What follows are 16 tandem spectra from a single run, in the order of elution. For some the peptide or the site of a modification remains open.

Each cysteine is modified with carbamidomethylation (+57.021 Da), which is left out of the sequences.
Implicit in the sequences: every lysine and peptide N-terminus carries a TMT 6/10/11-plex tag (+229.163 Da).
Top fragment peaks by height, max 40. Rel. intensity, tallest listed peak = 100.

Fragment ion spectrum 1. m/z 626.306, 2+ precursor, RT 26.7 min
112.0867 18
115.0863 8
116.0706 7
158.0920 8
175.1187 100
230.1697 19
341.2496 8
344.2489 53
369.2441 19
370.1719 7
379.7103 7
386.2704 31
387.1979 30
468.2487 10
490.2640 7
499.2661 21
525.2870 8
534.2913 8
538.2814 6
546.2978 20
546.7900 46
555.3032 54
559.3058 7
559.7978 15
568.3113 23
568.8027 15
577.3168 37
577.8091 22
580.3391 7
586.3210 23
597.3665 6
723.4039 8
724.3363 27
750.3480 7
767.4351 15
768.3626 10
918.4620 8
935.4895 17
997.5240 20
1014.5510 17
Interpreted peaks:
y1+ +R: 175.12
y3+ +PD: 387.20
b1+ +R: 386.27
b3+ +PN: 597.37
y1-NH3+: 158.09
y3-NH3+: 370.17
y7-H3PO4+: 768.36
b3-NH3+: 580.34
b5-H3PO4+: 767.44
b7-H3PO4++: 490.26
p-H3PO4++: 577.32
Imm-R-NH3: 112.09
cleaved tag: 230.17
What it could be: {"RPNTS(+79.97)PDR": "95%"}

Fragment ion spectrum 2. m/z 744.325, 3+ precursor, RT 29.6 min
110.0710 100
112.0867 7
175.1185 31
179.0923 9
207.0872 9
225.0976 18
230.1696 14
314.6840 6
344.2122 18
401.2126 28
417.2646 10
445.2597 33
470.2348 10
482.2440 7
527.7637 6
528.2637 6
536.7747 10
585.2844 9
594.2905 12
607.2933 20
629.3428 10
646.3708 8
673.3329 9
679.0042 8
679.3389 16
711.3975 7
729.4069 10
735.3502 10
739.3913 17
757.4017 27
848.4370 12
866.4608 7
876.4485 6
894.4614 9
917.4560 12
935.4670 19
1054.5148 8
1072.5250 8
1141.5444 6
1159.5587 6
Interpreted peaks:
y1+ +R: 175.12
y3+ +PE: 401.21
b1+ +N: 344.21
b2+ +T: 445.26
b4+ +PS: 629.34
b5+ +Q: 757.40
b6+ +H: 894.46
y4-H3PO4+: 470.23
y5-H3PO4+: 607.29
y6-H3PO4+: 735.35
y7-H3PO4+: 848.44
y8-H3PO4+: 935.47
y9-H3PO4+: 1072.53
b5-H2O+: 739.39
b6-H2O+: 876.45
b7-H3PO4++: 482.24
b9-H3PO4++: 594.29
a2+: 417.26
a5+: 729.41
a6+: 866.46
HS-H2O internal: 207.09
HS internal: 225.10
Imm-H: 110.07
Imm-R-NH3: 112.09
cleaved tag: 230.17
What it could be: {"NTPSQHS(+79.97)HSIQHS(+79.97)PER": "98%"}

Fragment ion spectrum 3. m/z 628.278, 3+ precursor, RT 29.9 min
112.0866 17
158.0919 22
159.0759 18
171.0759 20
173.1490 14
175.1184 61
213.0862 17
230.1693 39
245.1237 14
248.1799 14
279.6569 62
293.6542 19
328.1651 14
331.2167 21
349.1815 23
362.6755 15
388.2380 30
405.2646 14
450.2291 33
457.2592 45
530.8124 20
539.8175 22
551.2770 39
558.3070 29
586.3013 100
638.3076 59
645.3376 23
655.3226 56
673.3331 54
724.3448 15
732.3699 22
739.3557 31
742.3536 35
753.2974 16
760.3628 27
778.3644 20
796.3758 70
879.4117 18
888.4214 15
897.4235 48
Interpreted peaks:
y1+ +R: 175.12
y3+ +SS: 349.18
y4+ +T: 450.23
y5+ +T: 551.28
y6+ +S: 638.31
y7+ +T: 739.36
y8+ +G: 796.38
y9+ +T: 897.42
b1+ +T: 331.22
b2+ +G: 388.24
y1-NH3+: 158.09
y2-NH3+: 245.12
y8-H2O+: 778.36
y9-H2O+: 879.41
b3-H3PO4+: 457.26
b4-H3PO4+: 586.30
b5-H3PO4+: 673.33
b5-H2O+: 753.30
b6-H3PO4+: 760.36
b7-H3PO4+: 888.42
TG internal: 159.08
Imm-R-NH3: 112.09
cleaved tag: 230.17
What it could be: {"TGS(+79.97)ESSQTGTSTTSSR": "98%"}

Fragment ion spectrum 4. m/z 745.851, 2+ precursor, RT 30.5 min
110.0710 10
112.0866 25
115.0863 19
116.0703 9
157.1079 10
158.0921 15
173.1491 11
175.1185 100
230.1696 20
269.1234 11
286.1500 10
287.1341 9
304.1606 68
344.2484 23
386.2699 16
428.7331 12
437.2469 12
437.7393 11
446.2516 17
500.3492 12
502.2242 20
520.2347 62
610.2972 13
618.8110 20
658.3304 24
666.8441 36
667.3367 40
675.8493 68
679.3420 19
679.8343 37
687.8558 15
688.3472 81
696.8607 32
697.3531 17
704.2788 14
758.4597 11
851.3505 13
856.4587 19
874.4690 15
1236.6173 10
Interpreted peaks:
y1+ +R: 175.12
y2+ +E: 304.16
y4+ +SE: 520.23
b1+ +R: 386.27
y1-H2O+: 157.11
y1-NH3+: 158.09
y2-H2O+: 286.15
y2-NH3+: 287.13
y4-H2O+: 502.22
y6-H3PO4+: 704.28
y7-H3PO4+: 851.35
b4-H3PO4+: 758.46
b5-H3PO4++: 437.25
p-H3PO4++: 696.86
Imm-R-NH3: 112.09
cleaved tag: 230.17
What it could be: {"RRFS(+79.97)DSEER": "70%", "RRFSDS(+79.97)EER": "30%"}
The peaks do not settle the modification site.

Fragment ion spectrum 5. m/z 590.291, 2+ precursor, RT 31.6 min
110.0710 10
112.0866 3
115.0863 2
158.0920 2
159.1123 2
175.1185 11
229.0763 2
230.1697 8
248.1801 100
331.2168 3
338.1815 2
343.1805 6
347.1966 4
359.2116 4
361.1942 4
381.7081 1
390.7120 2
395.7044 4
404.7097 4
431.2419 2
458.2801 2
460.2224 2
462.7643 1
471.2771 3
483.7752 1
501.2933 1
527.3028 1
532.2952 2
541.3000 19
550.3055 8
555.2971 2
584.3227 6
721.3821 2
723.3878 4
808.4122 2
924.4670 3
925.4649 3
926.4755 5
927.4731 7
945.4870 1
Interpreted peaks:
y1+ +R: 175.12
y5+: 555.30
b1+ +E: 359.21
b2+ +V: 458.28
y1-NH3+: 158.09
y7-H3PO4+: 723.39
b3-H3PO4+: 527.30
b4-H3PO4+: 584.32
b5-H3PO4+: 721.38
b5-H3PO4++: 361.19
b6-H3PO4+: 808.41
b6-H3PO4++: 404.71
a1+: 331.22
p-H3PO4++: 541.30
Imm-H: 110.07
Imm-R-NH3: 112.09
cleaved tag: 230.17
What it could be: {"EVS(+79.97)GHSVR": "99%"}

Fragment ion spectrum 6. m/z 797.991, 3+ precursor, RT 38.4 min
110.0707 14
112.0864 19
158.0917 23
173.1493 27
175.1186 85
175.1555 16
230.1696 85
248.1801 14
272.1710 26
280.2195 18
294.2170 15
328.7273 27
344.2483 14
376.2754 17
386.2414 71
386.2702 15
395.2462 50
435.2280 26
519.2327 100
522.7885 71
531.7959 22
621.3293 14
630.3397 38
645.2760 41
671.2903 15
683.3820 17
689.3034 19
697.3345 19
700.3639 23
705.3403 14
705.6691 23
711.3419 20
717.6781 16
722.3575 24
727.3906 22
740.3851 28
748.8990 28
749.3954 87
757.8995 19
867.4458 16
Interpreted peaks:
y1+ +R: 175.12
y4+ +PSC: 519.23
b1++ +K: 294.22
b3++ +S(+79.97)D: 435.23
y1-NH3+: 158.09
y6-H3PO4+: 689.30
b2-H3PO4++: 328.73
b3-H3PO4++: 386.24
b6-H3PO4++: 522.79
Imm-R-NH3: 112.09
cleaved tag: 230.17
What it could be: {"KS(+79.97)DASDM(+15.99)NSDTS(+79.97)PSCR": "75%", "KS(+79.97)DASDM(+15.99)NSDT(+79.97)SPSCR": "10%"}
The peaks do not settle the modification site.

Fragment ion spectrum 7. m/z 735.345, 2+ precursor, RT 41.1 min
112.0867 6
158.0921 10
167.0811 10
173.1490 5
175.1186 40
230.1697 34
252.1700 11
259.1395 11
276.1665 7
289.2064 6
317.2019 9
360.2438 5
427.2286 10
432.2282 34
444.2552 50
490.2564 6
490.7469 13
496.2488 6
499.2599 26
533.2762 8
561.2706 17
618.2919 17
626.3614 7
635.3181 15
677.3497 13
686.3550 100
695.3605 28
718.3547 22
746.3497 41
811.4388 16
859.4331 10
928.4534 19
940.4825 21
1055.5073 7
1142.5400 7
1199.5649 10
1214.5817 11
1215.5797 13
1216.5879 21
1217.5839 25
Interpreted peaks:
y1+ +R: 175.12
y2+ +T: 276.17
y4+ +PA: 444.26
b1+ +S: 317.20
b2+ +D: 432.23
b3+ +E: 561.27
b4+ +G: 618.29
b5+ +Q: 746.35
b6+ +L: 859.43
y1-NH3+: 158.09
y2-NH3+: 259.14
y4-NH3+: 427.23
y6-H3PO4+: 626.36
y8-H3PO4+: 811.44
y9-H3PO4+: 940.48
y10-H3PO4+: 1055.51
b7-H3PO4+: 928.45
a1+: 289.21
a3+: 533.28
a5+: 718.35
p-H3PO4++: 686.36
Imm-R-NH3: 112.09
cleaved tag: 230.17
What it could be: {"SDEGQLS(+79.97)PATR": "99%"}

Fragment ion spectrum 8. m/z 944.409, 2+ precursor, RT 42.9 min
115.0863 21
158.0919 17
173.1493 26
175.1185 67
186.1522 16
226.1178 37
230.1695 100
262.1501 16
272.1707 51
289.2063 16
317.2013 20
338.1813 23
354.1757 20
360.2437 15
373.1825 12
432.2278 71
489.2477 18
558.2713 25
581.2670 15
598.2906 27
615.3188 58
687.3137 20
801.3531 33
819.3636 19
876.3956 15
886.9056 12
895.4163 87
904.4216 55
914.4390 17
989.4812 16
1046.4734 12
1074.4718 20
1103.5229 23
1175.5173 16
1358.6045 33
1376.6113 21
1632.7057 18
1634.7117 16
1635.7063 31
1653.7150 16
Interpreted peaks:
y1+ +R: 175.12
y2+ +S: 262.15
y5+ +PQQ: 615.32
y7+ +CT: 876.40
y8+ +L: 989.48
y9+ +N: 1103.52
b1+ +S: 317.20
b2+ +D: 432.23
b3+ +G: 489.25
y1-NH3+: 158.09
y3-NH3+: 373.18
y5-NH3+: 598.29
y12-H3PO4+: 1358.60
b4-H3PO4+: 558.27
b5-H3PO4+: 687.31
b6-H3PO4+: 801.35
b7-H3PO4+: 914.44
b8-H3PO4+: 1074.47
b9-H3PO4+: 1175.52
a1+: 289.21
p-H3PO4++: 895.42
PQ internal: 226.12
PQQ internal: 354.18
cleaved tag: 230.17
What it could be: {"SDGS(+79.97)ENLCTPQQSR": "99%"}

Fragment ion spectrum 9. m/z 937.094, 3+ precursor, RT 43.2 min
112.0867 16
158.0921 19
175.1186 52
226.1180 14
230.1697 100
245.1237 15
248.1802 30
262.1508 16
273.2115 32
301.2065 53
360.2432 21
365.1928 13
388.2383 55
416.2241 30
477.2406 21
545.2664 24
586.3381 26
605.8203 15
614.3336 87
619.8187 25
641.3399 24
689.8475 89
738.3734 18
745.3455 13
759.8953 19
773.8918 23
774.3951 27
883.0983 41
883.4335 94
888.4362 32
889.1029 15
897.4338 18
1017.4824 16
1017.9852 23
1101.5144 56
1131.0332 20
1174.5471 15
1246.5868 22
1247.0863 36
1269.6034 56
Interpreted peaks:
y1+ +R: 175.12
y2+ +S: 262.15
b1+ +A: 301.21
b2+ +S: 388.24
b4+ +PE: 614.33
b9++: 619.82
y1-NH3+: 158.09
y2-NH3+: 245.12
y4-CH4SO+: 416.22
y5-CH4SO+: 545.27
y7-CH4SO+: 745.35
y11-CH4SO+: 1101.51
y13-CH4SO+: 1269.60
b11-H3PO4++: 689.85
b12-H3PO4++: 738.37
b13-H3PO4++: 773.89
a1+: 273.21
a2+: 360.24
a4+: 586.34
APG internal: 226.12
Imm-R-NH3: 112.09
cleaved tag: 230.17
b13-H3PO4++ 13C: 774.40
What it could be: {"ASPEPQRENAS(+79.97)PAPGTTAEEAM(+15.99)SR": "90%"}

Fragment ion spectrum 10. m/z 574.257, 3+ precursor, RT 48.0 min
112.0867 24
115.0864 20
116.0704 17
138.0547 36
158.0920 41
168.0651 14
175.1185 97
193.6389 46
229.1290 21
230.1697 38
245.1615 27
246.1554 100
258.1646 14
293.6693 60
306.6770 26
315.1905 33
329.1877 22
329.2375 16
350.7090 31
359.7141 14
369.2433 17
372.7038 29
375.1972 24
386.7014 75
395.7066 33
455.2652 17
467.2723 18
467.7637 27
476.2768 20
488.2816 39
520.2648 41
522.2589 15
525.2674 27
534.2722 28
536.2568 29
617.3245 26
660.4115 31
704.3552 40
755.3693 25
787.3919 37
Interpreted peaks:
y1+ +R: 175.12
y2+ +A: 246.16
y3+ +E: 375.20
y4+ +I: 488.28
y5+ +E: 617.32
y6+ +S: 704.36
b1++ +R: 193.64
y1-NH3+: 158.09
y2-NH3+: 229.13
y7-CH4SO+: 787.39
b3-H3PO4++: 293.67
b4-H3PO4++: 329.19
b5-H3PO4++: 386.70
Imm-R-NH3: 112.09
cleaved tag: 230.17
What it could be: {"RMS(+79.97)ADM(+15.99)SEIEAR": "99%"}

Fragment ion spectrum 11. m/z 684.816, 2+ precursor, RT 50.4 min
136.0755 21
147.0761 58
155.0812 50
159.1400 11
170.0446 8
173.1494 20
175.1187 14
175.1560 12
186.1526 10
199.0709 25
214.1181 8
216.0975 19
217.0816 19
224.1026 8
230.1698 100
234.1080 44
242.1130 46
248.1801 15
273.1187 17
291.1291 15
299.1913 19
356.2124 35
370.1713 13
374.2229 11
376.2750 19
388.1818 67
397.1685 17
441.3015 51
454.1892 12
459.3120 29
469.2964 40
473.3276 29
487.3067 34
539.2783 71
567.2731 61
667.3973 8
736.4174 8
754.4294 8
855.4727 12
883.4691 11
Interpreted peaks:
y1+ +Q: 147.08
y2+ +S: 234.11
y3+ +G: 291.13
y4+ +P: 388.18
b1+ +S(+79.97): 397.17
b2+ +G: 454.19
b3+ +I: 567.27
y2-H2O+: 216.10
y2-NH3+: 217.08
y3-H2O+: 273.12
y4-H2O+: 370.17
b2-H3PO4+: 356.21
b3-H3PO4+: 469.30
b5-H3PO4+: 667.40
b6-H3PO4+: 754.43
b7-H3PO4+: 883.47
a3+: 539.28
PG internal: 155.08
PGS-H2O internal: 224.10
PGS internal: 242.11
cleaved tag: 230.17
What it could be: {"S(+79.97)GIPTSEPGSQ": "99%"}

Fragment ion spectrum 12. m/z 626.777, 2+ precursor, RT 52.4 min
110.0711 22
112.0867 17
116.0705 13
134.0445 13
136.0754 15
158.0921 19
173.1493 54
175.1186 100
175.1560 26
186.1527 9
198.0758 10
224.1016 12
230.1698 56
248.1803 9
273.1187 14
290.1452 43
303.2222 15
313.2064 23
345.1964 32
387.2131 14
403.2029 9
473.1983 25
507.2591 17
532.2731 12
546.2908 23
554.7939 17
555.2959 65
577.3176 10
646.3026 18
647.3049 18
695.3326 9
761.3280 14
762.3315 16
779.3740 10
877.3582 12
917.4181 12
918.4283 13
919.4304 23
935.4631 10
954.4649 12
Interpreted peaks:
y1+ +R: 175.12
y2+ +D: 290.15
y4+ +LE: 532.27
y5+ +Y: 695.33
y1-NH3+: 158.09
y2-NH3+: 273.12
Imm-R-NH3: 112.09
Imm-Y: 136.08
cleaved tag: 230.17
What it could be: {"T(+79.97)M(+15.99)YLEDR": "98%"}

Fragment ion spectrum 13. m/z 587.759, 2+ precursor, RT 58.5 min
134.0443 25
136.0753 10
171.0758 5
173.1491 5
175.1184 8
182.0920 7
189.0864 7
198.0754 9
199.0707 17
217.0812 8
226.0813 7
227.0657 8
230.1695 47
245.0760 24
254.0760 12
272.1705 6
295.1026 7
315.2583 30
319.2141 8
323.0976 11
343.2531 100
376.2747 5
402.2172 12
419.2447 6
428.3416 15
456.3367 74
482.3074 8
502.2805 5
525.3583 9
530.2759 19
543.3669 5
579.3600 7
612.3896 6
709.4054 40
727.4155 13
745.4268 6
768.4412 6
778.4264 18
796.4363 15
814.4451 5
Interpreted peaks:
y1+ +D: 134.04
b1+ +L: 343.25
b2+ +I: 456.34
b3+ +S: 543.37
b5+ +SD: 745.43
y2-H2O+: 245.08
b3-H2O+: 525.36
b4-H2O+: 612.39
b5-H2O+: 727.42
b6-H3PO4+: 814.45
a1+: 315.26
a2+: 428.34
cleaved tag: 230.17
What it could be: {"LISSDS(+79.97)ED": "85%", "LISS(+79.97)DSED": "10%"}
The peaks do not settle the modification site.

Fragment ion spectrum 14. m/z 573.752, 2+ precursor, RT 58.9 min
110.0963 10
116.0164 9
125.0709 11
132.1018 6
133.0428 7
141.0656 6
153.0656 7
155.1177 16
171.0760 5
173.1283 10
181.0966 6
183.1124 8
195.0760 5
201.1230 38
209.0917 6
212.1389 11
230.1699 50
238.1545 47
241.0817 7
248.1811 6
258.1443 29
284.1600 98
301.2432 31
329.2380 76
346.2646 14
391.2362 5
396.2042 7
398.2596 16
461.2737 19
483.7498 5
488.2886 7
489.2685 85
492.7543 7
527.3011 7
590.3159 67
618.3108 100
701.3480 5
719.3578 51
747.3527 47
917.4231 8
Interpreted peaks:
y1+ +L: 132.10
b1+ +V: 329.24
b2+ +C: 489.27
b3+ +E: 618.31
b4+ +E: 747.35
y2-H3PO4+: 201.12
b6-H3PO4+: 917.42
a1+: 301.24
a2+: 461.27
a3+: 590.32
a4+: 719.36
Imm-C(cam): 133.04
cleaved tag: 230.17
What it could be: {"VCEETS(+79.97)L": "90%", "VCEET(+79.97)SL": "5%"}
The peaks do not settle the modification site.

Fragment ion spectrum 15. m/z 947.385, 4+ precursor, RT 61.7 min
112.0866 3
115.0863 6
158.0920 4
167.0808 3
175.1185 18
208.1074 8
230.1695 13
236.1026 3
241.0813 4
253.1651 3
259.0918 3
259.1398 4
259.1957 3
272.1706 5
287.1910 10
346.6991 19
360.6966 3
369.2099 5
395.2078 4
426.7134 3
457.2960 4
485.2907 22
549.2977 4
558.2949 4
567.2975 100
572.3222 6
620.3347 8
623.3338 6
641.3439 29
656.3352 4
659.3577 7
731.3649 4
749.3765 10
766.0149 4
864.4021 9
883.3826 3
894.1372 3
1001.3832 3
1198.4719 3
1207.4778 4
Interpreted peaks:
y1+ +R: 175.12
y5+: 549.30
y6+ +A: 620.33
y7+ +E: 749.38
y8+ +D: 864.40
y10++ +LR: 567.30
b1+ +G: 287.19
b3+ +PT: 485.29
b4+ +S: 572.32
y1-NH3+: 158.09
y2-NH3+: 259.14
y7-H2O+: 731.36
y10-H2O++: 558.29
b5-H3PO4+: 641.34
a1+: 259.20
a3+: 457.30
EE-H2O internal: 241.08
EE internal: 259.09
Imm-R-NH3: 112.09
cleaved tag: 230.17
What it could be: {"GPTSS(+79.97)PCEEEGDEGEEDRTS(+79.97)DLRDEASSVTR": "35%", "GPTSS(+79.97)PCEEEGDEGEEDRT(+79.97)SDLRDEASSVTR": "30%", "GPTSSPCEEEGDEGEEDRT(+79.97)S(+79.97)DLRDEASSVTR": "20%"}
The peaks do not settle the modification site.

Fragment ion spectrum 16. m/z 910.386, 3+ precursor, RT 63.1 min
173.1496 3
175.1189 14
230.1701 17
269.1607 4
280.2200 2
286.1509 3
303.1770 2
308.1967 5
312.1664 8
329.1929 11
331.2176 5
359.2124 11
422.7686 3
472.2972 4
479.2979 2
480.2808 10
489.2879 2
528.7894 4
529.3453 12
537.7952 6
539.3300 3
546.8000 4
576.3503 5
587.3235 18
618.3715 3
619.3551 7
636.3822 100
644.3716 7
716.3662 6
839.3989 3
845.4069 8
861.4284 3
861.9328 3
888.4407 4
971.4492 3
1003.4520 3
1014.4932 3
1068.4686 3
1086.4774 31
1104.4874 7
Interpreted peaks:
y1+ +R: 175.12
y2+ +Q: 303.18
y4+ +LL: 529.35
y5+ +D: 644.37
y7+ +ED: 888.44
y2-NH3+: 286.15
b4-H3PO4++: 422.77
b5-H3PO4++: 480.28
b6-H3PO4++: 537.80
cleaved tag: 230.17
What it could be: {"KTSS(+79.97)DDES(+79.97)EEDEDDLLQR": "45%", "KTS(+79.97)SDDES(+79.97)EEDEDDLLQR": "30%", "KT(+79.97)SSDDES(+79.97)EEDEDDLLQR": "25%"}
The peaks do not settle the modification site.

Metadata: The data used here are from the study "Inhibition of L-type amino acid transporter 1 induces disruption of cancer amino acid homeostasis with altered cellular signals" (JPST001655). Source organism: Homo sapiens. Sample details: material: biliary tract cancer cells; strain: KKU-100; time: 15 min; extract: Fe(III)-IMAC phosphopeptide enrichment. Protein digestion was performed with trypsin. Mass spectrometer used: Q Exactive.